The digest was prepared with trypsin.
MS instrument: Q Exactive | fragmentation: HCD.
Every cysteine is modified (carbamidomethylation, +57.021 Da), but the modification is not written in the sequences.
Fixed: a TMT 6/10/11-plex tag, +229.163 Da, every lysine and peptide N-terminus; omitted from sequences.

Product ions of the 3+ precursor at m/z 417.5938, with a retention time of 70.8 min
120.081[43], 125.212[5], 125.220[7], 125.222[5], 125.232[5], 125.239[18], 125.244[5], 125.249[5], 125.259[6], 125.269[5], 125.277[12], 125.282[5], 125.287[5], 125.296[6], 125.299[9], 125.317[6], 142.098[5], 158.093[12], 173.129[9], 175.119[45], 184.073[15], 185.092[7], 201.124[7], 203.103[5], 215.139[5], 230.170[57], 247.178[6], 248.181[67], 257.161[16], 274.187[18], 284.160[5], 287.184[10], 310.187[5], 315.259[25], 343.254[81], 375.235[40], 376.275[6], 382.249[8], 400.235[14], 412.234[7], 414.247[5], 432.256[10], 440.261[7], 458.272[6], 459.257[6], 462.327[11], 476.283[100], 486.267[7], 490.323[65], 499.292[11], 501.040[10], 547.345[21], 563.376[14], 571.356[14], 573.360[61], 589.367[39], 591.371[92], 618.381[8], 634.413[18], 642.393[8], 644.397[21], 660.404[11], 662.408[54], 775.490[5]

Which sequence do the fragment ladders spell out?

For the precursor at m/z 417.5938 in charge state 3+, the neutral mass is 1249.760 Da.

From a start of water plus a proton (19.018), the y ions read from the C-terminal end:
y1 175.119: +156.101 = R
y2 274.187: +99.068 = V
y3 375.235: +101.048 = T
y4 476.283: +101.048 = T
y5 589.367: +113.084 = L/I
y6 660.404: +71.037 = A
End of the y ladder to MH+: 590.36 = a gap of unknown composition

b ladder as read from the N-terminus, with a proton (1.007) as the base:
b1 343.254: +342.247 = L/I with the terminal +229.16
b2 490.323: +147.069 = F
b3 591.371: +101.048 = T
b4 662.408: +71.037 = A
b5 775.490: +113.082 = L/I

Answer: the peptide is IFTALTTVR, with calculated mass 1249.760 Da. Note that the steps do not separate L from I.

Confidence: very strong
Fragment assignments: Imm-F (120.081) | y1-NH3+ (158.093) | internal TV-CO (173.129) | y1+ (175.119) | internal TT-H2O (185.092) | internal TV (201.124) | internal TT (203.103) | internal LT (215.139) | intact tag (230.170) | y2-NH3+ (257.161) | y2+ (274.187) | a1+ (315.259) | b1+ (343.254) | y3+ (375.235) | y4-H2O+ (458.272) | y4-NH3+ (459.257) | a2+ (462.327) | y4+ (476.283) | b2+ (490.323) | a3+ (563.376) | y5-H2O+ (571.356) | b3-H2O+ (573.360) | y5+ (589.367) | b3+ (591.371) | a4+ (634.413) | y6-H2O+ (642.393) | b4-H2O+ (644.397) | y6+ (660.404) | b4+ (662.408) | b5+ (775.490)